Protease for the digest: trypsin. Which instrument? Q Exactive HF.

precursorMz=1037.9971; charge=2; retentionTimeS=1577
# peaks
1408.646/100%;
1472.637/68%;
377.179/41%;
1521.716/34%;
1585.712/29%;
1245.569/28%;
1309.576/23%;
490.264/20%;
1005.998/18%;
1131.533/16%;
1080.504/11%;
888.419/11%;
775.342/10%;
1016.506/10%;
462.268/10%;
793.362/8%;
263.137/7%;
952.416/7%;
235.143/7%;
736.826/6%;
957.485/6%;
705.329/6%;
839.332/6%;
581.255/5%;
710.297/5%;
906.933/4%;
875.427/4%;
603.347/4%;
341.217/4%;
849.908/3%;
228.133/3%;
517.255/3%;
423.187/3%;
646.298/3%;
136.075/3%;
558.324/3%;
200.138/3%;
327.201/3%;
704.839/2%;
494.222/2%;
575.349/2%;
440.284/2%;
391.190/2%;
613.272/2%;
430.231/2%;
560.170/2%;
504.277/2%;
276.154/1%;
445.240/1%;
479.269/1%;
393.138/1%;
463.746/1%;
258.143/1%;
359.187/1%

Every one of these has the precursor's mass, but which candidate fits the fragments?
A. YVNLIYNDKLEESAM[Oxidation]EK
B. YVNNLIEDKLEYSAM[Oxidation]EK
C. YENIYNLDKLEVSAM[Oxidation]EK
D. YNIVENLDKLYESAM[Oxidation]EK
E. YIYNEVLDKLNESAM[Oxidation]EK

Chosen: A (YVNLIYNDKLEESAM[Oxidation]EK). Count of matched b and y ions: 19 for A, 8 for B, 4 for C, 9 for D and 6 for E.

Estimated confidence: 0.99
Ion assignments:
- imm. Y, 136.08
- int NL-CO, 200.14
- int NL, 228.13
- a2, 235.14
- y2-H2O, 258.14
- b2, 263.14
- y2, 276.15
- int VNL, 327.20
- int NLI, 341.22
- y3-CH4SO, 359.19
- b3, 377.18
- int YND, 393.14
- y3, 423.19
- int VNLI, 440.28
- a4, 462.27
- b4, 490.26
- y4, 494.22
- int NLIY, 504.28
- y5-CH4SO, 517.26
- a5, 575.35
- y5, 581.26
- b5, 603.35
- y11-H2O++, 646.30
- y6, 710.30
- y12++, 736.83
- y7-CH4SO, 775.34
- y13++, 793.36
- y7, 839.33
- y14++, 849.91
- y8-CH4SO, 888.42
- y15++, 906.93
- y8, 952.42
- precursor-CH4SO++, 1006.00
- y9, 1080.50
- y11, 1309.58
- y12-CH4SO, 1408.65
- y12, 1472.64
- y13, 1585.71